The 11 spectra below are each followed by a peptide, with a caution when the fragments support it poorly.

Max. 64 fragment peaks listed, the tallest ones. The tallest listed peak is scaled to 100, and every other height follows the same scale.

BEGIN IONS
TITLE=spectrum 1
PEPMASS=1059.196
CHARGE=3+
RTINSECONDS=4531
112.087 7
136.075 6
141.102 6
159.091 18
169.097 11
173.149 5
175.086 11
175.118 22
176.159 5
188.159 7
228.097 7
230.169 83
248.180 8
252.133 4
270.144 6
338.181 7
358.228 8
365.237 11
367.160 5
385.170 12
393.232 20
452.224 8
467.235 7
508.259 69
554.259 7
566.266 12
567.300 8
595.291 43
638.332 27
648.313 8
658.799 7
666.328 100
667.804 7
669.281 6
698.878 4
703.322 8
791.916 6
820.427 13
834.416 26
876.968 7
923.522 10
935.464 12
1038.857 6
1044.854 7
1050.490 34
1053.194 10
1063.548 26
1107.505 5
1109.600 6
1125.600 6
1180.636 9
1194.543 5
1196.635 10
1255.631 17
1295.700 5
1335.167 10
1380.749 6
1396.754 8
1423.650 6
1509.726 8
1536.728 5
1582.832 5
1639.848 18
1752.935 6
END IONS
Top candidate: no peptide assigned

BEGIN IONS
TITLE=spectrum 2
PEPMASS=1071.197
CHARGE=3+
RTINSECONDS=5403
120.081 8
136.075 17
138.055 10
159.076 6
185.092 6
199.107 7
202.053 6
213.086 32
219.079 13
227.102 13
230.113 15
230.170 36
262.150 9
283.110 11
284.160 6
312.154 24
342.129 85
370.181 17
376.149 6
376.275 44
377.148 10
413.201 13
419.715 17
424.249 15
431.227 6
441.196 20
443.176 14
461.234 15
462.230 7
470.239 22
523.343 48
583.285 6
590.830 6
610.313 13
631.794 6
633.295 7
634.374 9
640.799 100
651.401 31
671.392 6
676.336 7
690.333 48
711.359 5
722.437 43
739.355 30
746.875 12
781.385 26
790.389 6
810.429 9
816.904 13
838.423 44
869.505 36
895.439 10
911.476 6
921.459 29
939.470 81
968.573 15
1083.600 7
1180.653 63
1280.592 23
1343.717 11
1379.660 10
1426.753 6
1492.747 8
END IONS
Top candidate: [+229.1629]-H[+57.0215]GEEVTPEDVLSAAM[+15.9949]YPDVFAQFK[+229.1629] [0.70]
Fragment annotation:
376.28: y1
523.34: y2
651.40: y3
722.44: y4
869.51: y5
968.57: y6
1083.60: y7
1180.65: y8
590.83: y8^2
1343.72: y9
424.25: b1
610.31: b3
739.36: b4
370.18: b4^2
838.42: b5
419.72: b5^2
939.47: b6
470.24: b6^2
583.29: b8^2
1280.59: b9
640.80: b9^2
1379.66: b10
690.33: b10^2
1492.75: b11
746.88: b11^2
790.39: b12^2
634.37: y3-17
1426.75: y10-64
921.46: b6-18
461.23: b6-18^2
631.79: b9-18^2
711.36: a4
810.43: a5
911.48: a6
159.08: int(SA)
185.09: int(PD-28)
199.11: int(TP)
213.09: int(PD)
219.08: int(AM[+15.9949])
227.10: int(PE)
230.11: int(SAA)
312.15: int(PDV)
342.13: int(PED)
376.15: int(YPD)
377.15: int(SAAM[+15.9949])
441.20: int(PEDV)
443.18: int(TPED)
120.08: immonium F
136.08: immonium Y
230.17: cleaved tag

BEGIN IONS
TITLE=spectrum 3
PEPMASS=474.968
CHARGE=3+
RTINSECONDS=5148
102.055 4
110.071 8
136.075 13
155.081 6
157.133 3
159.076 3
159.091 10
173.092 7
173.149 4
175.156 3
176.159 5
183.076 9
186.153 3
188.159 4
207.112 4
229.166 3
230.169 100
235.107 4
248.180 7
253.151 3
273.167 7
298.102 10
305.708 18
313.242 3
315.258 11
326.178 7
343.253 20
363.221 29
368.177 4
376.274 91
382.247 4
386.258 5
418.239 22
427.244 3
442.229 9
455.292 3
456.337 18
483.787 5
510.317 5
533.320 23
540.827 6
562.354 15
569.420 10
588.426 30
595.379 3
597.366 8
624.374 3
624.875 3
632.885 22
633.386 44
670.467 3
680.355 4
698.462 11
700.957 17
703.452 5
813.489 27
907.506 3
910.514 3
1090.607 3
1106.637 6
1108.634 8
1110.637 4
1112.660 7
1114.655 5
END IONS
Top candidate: [+229.1629]-LLLEDLVK[+229.1629] with a sodium ion in place of a proton (+21.982 Da); the site is not settled [0.90]
Protein match: Acetyl-CoA carboxylase 1 (Acaca, Q5SWU9)
Fragment annotation:
376.27: y1
588.43: y3
363.22: y4^2
540.83: y7^2
343.25: b1
456.34: b2
569.42: b3
698.46: b4
315.26: a1
670.47: a4
102.06: immonium E
230.17: cleaved tag

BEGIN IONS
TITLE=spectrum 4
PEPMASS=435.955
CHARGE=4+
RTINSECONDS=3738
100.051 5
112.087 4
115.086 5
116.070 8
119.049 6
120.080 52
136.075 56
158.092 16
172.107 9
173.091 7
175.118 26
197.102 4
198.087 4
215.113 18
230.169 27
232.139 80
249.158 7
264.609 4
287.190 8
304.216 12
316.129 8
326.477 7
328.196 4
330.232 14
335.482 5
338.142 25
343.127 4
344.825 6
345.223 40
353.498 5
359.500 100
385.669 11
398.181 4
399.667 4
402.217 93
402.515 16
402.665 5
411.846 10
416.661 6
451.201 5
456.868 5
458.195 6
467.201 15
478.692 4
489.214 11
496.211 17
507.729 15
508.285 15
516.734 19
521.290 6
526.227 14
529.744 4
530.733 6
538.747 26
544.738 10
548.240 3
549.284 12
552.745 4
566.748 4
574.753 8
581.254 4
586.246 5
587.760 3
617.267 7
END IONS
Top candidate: [+229.1629]-GDFPGTYVEYIGR + a calcium ion in place of two protons (+37.947 Da) (site open) [0.90]
Protein match: Phosphatidylinositol 3-kinase regulatory subunit alpha (Pik3r1, P26450)
Fragment annotation:
175.12: y1
232.14: y2
345.22: y3
508.29: y4
338.14: y5^2
548.24: y9^2
287.19: b1
402.22: b2
549.28: b3
158.09: y1-17
215.11: y2-17
328.20: y3-17
587.76: y10-18^2
521.29: a3
112.09: immonium R-17
120.08: immonium F
136.08: immonium Y
230.17: cleaved tag

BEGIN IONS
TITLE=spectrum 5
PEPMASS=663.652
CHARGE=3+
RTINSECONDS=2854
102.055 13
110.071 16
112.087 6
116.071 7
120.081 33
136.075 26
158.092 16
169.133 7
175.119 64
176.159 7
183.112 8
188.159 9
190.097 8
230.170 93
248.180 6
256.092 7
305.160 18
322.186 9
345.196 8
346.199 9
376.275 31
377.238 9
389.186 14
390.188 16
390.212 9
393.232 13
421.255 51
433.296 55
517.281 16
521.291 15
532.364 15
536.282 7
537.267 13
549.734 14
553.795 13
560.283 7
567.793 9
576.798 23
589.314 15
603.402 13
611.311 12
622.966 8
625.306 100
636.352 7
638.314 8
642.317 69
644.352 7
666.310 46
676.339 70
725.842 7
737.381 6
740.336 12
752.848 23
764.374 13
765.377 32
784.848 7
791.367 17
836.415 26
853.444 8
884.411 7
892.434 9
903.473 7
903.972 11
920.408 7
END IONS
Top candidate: [+229.1629]-FC[+57.0215]EVAK[+42.0106]ENGM[+15.9949]DVFR [0.85]
Molecular formula: C83[13C]4H134N21[15N]O27S2
Fragment annotation:
175.12: y1
322.19: y2
421.26: y3
536.28: y4
740.34: y6
377.24: b1
537.27: b2
666.31: b3
765.38: b4
836.42: b5
625.31: b8^2
784.85: b11^2
158.09: y1-17
305.16: y2-17
676.34: y6-64
638.31: a3
737.38: a4
642.32: prec-64^3
102.06: immonium E
112.09: immonium R-17
120.08: immonium F
230.17: cleaved tag

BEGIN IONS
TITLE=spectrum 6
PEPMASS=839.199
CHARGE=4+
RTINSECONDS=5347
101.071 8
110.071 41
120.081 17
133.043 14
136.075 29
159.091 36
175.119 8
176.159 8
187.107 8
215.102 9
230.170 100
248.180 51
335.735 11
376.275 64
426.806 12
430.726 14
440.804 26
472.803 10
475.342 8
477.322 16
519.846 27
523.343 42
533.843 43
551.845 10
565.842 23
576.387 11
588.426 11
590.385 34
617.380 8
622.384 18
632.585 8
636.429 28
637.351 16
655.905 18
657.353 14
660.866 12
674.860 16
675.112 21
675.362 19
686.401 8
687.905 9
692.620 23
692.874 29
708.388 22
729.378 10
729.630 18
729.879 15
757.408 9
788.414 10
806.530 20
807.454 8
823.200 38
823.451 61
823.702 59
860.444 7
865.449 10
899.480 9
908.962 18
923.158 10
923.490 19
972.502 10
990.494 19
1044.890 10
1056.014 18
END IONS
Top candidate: [+229.1629]-M[+15.9949]K[+229.1629]PLWIMYSSEEAGSAGNVGIIFK[+229.1629], carrying a sodium ion in place of a proton (+21.982 Da) at an undetermined site [0.40]
Fragment annotation:
376.28: y1
523.34: y2
636.43: y3
806.53: y5
757.41: y13^2
865.45: y15^2
908.96: y16^2
990.49: y17^2
1056.01: y18^2
472.80: b4^2
565.84: b5^2
622.38: b6^2
687.91: b7^2
823.20: prec-64^4
120.08: immonium F
136.08: immonium Y
159.09: immonium W
230.17: cleaved tag
823.45: prec-64^4 13C
823.70: prec-64^4 13C2

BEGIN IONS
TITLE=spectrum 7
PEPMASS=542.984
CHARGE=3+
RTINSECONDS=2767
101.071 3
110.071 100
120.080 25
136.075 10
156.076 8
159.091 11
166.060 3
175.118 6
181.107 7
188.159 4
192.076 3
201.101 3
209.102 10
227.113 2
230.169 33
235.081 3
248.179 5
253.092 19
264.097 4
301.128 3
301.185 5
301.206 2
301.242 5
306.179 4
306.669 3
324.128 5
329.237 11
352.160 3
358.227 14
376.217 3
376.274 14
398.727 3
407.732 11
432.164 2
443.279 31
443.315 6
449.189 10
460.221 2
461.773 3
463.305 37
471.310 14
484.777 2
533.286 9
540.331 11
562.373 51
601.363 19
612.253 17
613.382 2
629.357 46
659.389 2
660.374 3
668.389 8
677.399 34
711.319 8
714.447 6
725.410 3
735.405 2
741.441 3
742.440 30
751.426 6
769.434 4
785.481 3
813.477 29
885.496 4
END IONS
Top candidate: [+229.1629]-VNWLAHN[+0.9840]VSK[+229.1629] [0.99]
Molecular formula: C69[13C]8H121N17[15N]2O19
Fragment annotation:
376.27: y1
463.31: y2
562.37: y3
677.40: y4
407.73: y5^2
885.50: y6
329.24: b1
443.28: b2
629.36: b3
742.44: b4
813.48: b5
533.29: b7^2
659.39: y4-18
660.37: y4-17
398.73: y5-18^2
725.41: b4-17
301.24: a1
601.36: a3
714.45: a4
785.48: a5
181.11: int(AH-28)
209.10: int(AH)
253.09: int(HN[+0.9840])
301.13: int(NW)
324.13: int(AHN[+0.9840])
352.16: int(HN[+0.9840]V)
110.07: immonium H
159.09: immonium W
230.17: cleaved tag

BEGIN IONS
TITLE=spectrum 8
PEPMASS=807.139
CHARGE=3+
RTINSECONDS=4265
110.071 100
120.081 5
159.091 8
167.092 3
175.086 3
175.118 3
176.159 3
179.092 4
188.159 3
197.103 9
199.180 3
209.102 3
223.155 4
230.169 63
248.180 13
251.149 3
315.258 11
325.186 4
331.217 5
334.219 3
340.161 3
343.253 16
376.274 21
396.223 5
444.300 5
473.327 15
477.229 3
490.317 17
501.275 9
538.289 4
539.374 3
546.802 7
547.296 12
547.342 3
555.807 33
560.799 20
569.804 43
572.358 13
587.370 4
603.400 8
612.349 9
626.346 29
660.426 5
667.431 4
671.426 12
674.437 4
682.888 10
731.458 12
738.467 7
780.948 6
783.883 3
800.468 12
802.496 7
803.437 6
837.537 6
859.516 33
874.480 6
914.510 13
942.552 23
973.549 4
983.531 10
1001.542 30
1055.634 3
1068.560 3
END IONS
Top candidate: [+229.1629]-TIQVENSHLILT[-18.0106]GAGALNK[+229.1629] [0.90]
Molecular formula: C102[13C]8H185N27[15N]2O31 | Protein match: Acetyl-CoA carboxylase 1 (Acaca, Q5SWU9)
Fragment annotation:
376.27: y1
490.32: y2
603.40: y3
674.44: y4
731.46: y5
802.50: y6
859.52: y7
942.55: y8
1055.63: y9
331.22: b1
444.30: b2
572.36: b3
671.43: b4
800.47: b5
914.51: b6
1001.54: b7
569.80: b8^2
626.35: b9^2
682.89: b10^2
780.95: b12^2
983.53: b7-18
560.80: b8-18^2
973.55: a7
223.16: int(HL-28)
251.15: int(HL)
325.19: int(LT[-18.0106]GA)
110.07: immonium H
230.17: cleaved tag

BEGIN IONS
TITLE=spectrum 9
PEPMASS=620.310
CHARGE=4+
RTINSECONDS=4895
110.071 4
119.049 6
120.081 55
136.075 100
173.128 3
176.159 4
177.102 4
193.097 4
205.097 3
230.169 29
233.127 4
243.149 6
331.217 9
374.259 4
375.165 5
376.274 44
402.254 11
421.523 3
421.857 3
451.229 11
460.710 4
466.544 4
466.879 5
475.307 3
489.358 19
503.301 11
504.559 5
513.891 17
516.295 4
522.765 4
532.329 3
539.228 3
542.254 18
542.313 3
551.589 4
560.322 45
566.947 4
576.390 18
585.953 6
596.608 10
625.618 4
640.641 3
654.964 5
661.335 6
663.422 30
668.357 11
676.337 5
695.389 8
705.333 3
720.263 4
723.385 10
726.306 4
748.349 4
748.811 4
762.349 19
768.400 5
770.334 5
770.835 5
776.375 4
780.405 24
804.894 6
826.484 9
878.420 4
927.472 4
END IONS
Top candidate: [+229.1629]-TATGYGFAEPYNLYSSLK[+229.1629] + a calcium ion in place of two protons (+37.947 Da) (site open) [0.90]
Protein match: Phosphatidylinositol 3-kinase regulatory subunit alpha (Pik3r1, P26450)
Fragment annotation:
376.27: y1
489.36: y2
576.39: y3
663.42: y4
826.48: y5
776.38: y11^2
878.42: y13^2
331.22: b1
402.25: b2
503.30: b3
560.32: b4
723.39: b5
780.41: b6
927.47: b7
542.31: b4-18
374.26: a2
475.31: a3
532.33: a4
695.39: a5
177.10: int(GF-28)
205.10: int(GF)
375.17: int(PYN)
120.08: immonium F
136.08: immonium Y
230.17: cleaved tag

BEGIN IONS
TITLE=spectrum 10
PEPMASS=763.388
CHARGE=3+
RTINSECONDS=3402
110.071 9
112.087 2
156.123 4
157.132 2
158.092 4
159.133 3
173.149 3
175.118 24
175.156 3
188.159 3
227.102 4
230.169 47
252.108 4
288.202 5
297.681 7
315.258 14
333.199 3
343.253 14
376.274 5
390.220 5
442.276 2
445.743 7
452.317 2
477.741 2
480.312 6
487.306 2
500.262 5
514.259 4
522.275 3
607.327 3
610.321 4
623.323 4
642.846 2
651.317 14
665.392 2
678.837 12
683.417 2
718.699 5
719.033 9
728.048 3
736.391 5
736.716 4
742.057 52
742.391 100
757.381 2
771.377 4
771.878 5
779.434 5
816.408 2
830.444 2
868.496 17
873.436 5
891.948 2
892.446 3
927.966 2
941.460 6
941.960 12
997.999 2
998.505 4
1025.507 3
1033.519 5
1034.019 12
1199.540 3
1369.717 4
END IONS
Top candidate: [+229.1629]-IHNANPELTDGQIQAM[+15.9949]LR plus a sodium ion in place of a proton (+21.982 Da), site not determined [0.90]
Protein match: Acetyl-CoA carboxylase 1 (Acaca, Q5SWU9)
Fragment annotation:
175.12: y1
288.20: y2
343.25: b1
480.31: b2
297.68: b3^2
665.39: b4
333.20: b4^2
779.43: b5
390.22: b5^2
514.26: b7^2
678.84: b10^2
771.38: b12^2
891.95: b14^2
158.09: y1-17
442.28: y4-64
683.42: y6-64
868.50: y8-64
315.26: a1
452.32: a2
742.06: prec-64^3
757.38: prec-18^3
110.07: immonium H
112.09: immonium R-17
230.17: cleaved tag
742.39: prec-64^3 13C
771.88: b12^2 13C
892.45: b14^2 13C

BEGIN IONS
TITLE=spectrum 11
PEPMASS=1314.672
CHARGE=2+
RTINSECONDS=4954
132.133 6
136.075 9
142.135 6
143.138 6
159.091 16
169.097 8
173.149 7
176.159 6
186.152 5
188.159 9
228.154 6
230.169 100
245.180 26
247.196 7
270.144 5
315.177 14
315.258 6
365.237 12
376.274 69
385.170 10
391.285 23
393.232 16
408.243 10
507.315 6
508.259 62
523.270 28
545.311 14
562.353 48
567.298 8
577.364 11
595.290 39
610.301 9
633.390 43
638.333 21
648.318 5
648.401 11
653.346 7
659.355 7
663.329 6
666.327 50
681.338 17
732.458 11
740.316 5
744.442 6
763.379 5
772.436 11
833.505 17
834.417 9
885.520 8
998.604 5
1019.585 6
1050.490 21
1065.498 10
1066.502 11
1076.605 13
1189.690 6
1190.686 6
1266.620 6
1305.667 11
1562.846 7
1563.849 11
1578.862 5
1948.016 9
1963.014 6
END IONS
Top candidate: no reliable match

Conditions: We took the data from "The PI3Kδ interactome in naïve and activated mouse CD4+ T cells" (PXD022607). Sample organism: Mus musculus. Sample conditions: material: CD4+ T cell blasts; extract: streptavidin affinity purification; mixed: p110δ-AviTag vs control pull-down, unstimulated vs TCR-stimulated. Proteins were digested with trypsin. Setup: Q Exactive Plus, HCD.